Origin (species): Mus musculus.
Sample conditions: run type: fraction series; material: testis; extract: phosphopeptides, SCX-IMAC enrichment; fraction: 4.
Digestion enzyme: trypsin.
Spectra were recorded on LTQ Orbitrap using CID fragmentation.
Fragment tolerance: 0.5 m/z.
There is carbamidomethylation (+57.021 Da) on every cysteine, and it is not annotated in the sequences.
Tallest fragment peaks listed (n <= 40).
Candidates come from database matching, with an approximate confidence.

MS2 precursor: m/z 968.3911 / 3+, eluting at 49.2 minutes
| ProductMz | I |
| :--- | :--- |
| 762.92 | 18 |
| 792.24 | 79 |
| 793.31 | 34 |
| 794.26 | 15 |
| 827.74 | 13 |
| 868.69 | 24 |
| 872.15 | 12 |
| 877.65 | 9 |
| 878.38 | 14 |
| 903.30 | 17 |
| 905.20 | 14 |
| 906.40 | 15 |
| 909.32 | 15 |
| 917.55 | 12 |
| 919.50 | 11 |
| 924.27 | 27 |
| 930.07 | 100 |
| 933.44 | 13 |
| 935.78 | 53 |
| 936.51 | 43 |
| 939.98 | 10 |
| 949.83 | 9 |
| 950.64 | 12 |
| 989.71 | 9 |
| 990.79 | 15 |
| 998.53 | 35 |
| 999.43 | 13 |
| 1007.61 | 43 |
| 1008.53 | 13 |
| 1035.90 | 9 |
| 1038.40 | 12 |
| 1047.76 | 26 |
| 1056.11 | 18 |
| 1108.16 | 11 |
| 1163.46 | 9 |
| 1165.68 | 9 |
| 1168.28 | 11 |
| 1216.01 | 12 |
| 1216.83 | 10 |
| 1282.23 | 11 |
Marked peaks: 792.24 = y6, 935.78 = parent-H3PO4+++, 1007.61 = b18-H3PO4++, 793.31 = y6 M+1, 1056.11 = b19-H3PO4++, 917.55 = y14++, 1216.01 = y19++, 1038.40 = y16++, 1163.46 = y9, 1165.68 = y18++
ID: GVSNDTSS[Phospho]LET[Phospho]ERGFEELPLCSCR
Confidence: 0.25
Other contenders: GVSNDTS[Phospho]SLET[Phospho]ERGFEELPLCSCR (0.20); GVSNDT[Phospho]SSLET[Phospho]ERGFEELPLCSCR (0.10); GVSNDTS[Phospho]S[Phospho]LETERGFEELPLCSCR (0.10); another sequence or form (0.35)
The doubt is over which residue is modified.